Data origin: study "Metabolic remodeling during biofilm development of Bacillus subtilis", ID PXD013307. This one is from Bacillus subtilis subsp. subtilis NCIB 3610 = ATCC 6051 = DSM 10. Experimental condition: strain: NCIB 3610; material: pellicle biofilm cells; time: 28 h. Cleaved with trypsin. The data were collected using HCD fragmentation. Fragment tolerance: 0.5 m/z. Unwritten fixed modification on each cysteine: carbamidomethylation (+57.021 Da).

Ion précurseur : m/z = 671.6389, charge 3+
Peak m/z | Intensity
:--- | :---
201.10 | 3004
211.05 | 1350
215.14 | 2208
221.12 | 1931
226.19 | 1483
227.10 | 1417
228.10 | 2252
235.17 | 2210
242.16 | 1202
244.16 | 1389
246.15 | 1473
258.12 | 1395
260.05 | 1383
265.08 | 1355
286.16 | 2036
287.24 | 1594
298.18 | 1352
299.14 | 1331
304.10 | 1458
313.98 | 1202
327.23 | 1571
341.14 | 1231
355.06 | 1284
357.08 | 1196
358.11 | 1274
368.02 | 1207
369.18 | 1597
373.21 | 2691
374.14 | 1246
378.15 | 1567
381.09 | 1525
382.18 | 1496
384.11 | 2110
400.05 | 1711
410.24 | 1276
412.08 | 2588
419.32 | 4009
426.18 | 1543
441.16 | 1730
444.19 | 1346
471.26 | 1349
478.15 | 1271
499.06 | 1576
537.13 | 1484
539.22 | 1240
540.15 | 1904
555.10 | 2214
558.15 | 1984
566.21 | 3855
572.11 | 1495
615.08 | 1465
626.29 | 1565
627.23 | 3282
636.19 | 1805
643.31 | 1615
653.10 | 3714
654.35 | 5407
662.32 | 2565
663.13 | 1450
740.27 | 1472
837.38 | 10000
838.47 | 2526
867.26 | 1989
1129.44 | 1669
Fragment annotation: 304.10 -> y2 +ER, 441.16 -> y3 +H, 627.23 -> y4 +W, 740.27 -> y5 +L, 837.38 -> y6 +P, 419.32 -> y6++, 221.12 -> b2 +GY, 368.02 -> b3 +M[Oxidation], 499.06 -> b4 +M, 539.22 -> b9++, 286.16 -> y2-H2O, 653.10 -> b6-H2O or y15+++, 838.47 -> y6 isotope
Candidate peptides:
  GYM[Oxidation]MTAYENVPLWHER: 0.65
  GYMM[Oxidation]TAYENVPLWHER: 0.35
Taxon: Bacillus subtilis